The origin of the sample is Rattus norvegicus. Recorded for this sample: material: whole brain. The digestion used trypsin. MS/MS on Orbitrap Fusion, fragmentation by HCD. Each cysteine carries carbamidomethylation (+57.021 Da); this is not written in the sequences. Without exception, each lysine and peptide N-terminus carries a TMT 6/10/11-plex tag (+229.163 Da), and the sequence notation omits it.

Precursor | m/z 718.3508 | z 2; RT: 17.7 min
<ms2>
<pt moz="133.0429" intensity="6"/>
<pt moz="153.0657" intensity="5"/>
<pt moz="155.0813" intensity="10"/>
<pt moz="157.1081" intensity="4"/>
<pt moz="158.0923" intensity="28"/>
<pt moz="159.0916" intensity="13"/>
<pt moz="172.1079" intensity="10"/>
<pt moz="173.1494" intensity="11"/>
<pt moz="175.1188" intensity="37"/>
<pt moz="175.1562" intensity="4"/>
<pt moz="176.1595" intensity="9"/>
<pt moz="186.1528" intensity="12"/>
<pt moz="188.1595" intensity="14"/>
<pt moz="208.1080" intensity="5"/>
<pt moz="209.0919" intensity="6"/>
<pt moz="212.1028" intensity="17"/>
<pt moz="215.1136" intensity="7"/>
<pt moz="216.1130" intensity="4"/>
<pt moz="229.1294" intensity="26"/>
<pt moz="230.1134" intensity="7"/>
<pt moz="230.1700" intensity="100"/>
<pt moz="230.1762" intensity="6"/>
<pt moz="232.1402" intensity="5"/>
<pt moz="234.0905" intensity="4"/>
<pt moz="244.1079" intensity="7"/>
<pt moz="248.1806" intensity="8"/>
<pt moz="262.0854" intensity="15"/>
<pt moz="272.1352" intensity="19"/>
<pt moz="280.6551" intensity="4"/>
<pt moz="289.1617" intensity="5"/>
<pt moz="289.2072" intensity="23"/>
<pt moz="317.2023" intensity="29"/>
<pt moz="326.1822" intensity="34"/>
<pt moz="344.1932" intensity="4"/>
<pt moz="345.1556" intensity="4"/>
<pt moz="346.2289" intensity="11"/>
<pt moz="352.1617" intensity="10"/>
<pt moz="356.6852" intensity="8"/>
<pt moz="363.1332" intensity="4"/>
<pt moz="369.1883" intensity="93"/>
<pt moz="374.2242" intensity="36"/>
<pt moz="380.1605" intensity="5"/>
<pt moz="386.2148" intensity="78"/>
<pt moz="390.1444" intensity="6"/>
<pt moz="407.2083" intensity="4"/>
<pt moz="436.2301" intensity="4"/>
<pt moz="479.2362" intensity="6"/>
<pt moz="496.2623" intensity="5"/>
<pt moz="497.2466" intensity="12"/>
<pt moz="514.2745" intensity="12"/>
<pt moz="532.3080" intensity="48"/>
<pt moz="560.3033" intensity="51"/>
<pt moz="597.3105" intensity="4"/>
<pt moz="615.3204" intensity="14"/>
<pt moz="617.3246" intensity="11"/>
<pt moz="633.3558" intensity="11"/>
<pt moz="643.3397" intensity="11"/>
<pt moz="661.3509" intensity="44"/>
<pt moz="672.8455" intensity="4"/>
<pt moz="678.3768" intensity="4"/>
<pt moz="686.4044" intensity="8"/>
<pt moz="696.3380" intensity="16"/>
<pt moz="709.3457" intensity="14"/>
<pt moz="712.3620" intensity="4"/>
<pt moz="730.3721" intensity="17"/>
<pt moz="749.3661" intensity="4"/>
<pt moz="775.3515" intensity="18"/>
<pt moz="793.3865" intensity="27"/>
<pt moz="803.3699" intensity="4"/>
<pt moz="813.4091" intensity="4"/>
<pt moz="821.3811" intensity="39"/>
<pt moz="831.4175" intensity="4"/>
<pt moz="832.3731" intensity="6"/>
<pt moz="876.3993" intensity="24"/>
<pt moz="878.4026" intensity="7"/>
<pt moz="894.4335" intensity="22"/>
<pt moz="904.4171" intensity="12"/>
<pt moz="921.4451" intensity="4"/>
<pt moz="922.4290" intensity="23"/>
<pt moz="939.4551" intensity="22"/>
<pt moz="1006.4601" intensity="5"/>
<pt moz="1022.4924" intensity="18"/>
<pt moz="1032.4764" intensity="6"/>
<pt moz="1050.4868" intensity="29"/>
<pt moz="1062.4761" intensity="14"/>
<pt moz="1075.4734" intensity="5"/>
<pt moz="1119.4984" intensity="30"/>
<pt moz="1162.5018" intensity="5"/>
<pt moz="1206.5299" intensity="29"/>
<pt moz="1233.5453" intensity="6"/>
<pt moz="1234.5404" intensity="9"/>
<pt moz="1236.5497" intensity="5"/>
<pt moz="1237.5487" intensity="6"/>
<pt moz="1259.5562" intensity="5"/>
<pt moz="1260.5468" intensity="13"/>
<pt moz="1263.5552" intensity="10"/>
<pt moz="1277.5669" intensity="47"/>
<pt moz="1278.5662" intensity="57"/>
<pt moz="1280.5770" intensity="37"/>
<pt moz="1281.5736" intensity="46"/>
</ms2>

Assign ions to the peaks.
175.1188: y1 +R; 232.1402: y2 +G; 289.1617: y3 +G; 386.2148: y4 +P; 514.2745: y5 +Q; 615.3204: y6 +T; 775.3515: y7 +C; 876.3993: y8 +T; 1062.4761: y9 +W; 1119.4984: y10 +G; 317.2023: b1 +S; 374.2242: b2 +G; 560.3033: b3 +W; 661.3509: b4 +T; 821.3811: b5 +C; 922.4290: b6 +T; 1050.4868: b7 +Q; 157.1081: y1-H2O; 158.0923: y1-NH3; 215.1136: y2-NH3; 272.1352: y3-NH3; 369.1883: y4-NH3; 497.2466: y5-NH3; 597.3105: y6-H2O; 643.3397: b4-H2O; 803.3699: b5-H2O; 904.4171: b6-H2O; 1032.4764: b7-H2O; 289.2072: a1; 346.2289: a2; 532.3080: a3; 633.3558: a4; 793.3865: a5; 894.4335: a6; 1022.4924: a7; 709.3457: parent-H2O(2+); 155.0813: internal PG; 212.1028: internal PGG; 216.1130: internal GW-CO; 230.1134: internal TQ; 234.0905: internal TC-CO; 244.1079: internal GW; 262.0854: internal TC; 345.1556: internal GWT; 363.1332: internal TCT; 390.1444: internal CTQ; 133.0429: imm(C(cam)); 159.0916: imm(W); 230.1700: tag ion

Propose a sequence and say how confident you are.
SGWTCTQPGGR
Posterior probability: 0.99